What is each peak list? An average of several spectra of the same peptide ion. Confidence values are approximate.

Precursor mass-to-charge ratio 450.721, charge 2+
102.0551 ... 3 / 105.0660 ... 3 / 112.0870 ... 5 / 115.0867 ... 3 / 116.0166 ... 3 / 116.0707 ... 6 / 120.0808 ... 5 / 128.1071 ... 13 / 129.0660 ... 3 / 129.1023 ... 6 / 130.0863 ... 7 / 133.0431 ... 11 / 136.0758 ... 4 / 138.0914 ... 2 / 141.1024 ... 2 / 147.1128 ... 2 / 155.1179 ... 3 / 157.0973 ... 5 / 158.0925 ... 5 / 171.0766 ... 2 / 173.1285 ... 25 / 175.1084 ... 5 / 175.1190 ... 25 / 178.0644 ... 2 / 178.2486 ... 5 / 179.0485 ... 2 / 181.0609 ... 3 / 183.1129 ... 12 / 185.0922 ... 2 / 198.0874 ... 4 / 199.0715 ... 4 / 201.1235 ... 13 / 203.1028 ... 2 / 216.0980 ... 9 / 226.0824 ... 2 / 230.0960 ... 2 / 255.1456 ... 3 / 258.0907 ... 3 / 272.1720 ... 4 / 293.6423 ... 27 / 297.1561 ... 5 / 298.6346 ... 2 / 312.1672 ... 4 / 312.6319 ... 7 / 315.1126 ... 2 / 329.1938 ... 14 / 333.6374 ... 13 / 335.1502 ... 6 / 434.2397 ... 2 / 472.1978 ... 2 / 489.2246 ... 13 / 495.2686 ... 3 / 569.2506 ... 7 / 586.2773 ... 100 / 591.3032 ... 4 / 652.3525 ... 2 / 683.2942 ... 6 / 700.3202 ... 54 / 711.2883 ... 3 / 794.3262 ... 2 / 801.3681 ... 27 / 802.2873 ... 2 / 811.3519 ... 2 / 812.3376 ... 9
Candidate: VTNPC(cam)GPR
Estimated probability: 99%
Modifications: carbamidomethylation on C5
Elemental formula: C36H61N13O12S
Theoretical neutral mass: 899.4283 Da
Matched intensity: 71%
Bond coverage: 7 of 7
Species: Homo sapiens
Order not fixed by the main ion series: none
Marked peaks:
102.0551 ... 3 none / 105.0660 ... 3 none / 112.0870 ... 5 Imm-R-NH3 / 115.0867 ... 3 none / 116.0166 ... 3 none / 116.0707 ... 6 none / 120.0808 ... 5 none / 128.1071 ... 13 none / 129.0660 ... 3 none / 129.1023 ... 6 none / 130.0863 ... 7 none / 133.0431 ... 11 Imm-C(cam) / 136.0758 ... 4 none / 138.0914 ... 2 none / 141.1024 ... 2 none / 147.1128 ... 2 none / 155.1179 ... 3 none / 157.0973 ... 5 none / 158.0925 ... 5 y1-NH3 / 171.0766 ... 2 none / 173.1285 ... 25 a2 / 175.1084 ... 5 none / 175.1190 ... 25 y1 / 178.0644 ... 2 none / 178.2486 ... 5 none / 179.0485 ... 2 none / 181.0609 ... 3 none / 183.1129 ... 12 b2-H2O / 185.0922 ... 2 none / 198.0874 ... 4 int. TN-H2O / 199.0715 ... 4 none / 201.1235 ... 13 b2 / 203.1028 ... 2 none / 216.0980 ... 9 int. TN / 226.0824 ... 2 none / 230.0960 ... 2 int. PC(cam)-CO / 255.1456 ... 3 y2-NH3 / 258.0907 ... 3 int. PC(cam) / 272.1720 ... 4 y2 / 293.6423 ... 27 y5 2+ / 297.1561 ... 5 b3-H2O / 298.6346 ... 2 none / 312.1672 ... 4 y3-NH3 / 312.6319 ... 7 none / 315.1126 ... 2 int. PC(cam)G / 329.1938 ... 14 y3 / 333.6374 ... 13 none / 335.1502 ... 6 none / 434.2397 ... 2 none / 472.1978 ... 2 y4-NH3 / 489.2246 ... 13 y4 / 495.2686 ... 3 none / 569.2506 ... 7 y5-NH3 / 586.2773 ... 100 y5 / 591.3032 ... 4 none / 652.3525 ... 2 none / 683.2942 ... 6 y6-NH3 / 700.3202 ... 54 y6 / 711.2883 ... 3 none / 794.3262 ... 2 none / 801.3681 ... 27 y7 / 802.2873 ... 2 none / 811.3519 ... 2 none / 812.3376 ... 9 none

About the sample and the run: Taxon: Homo sapiens. Acquired with HCD fragmentation.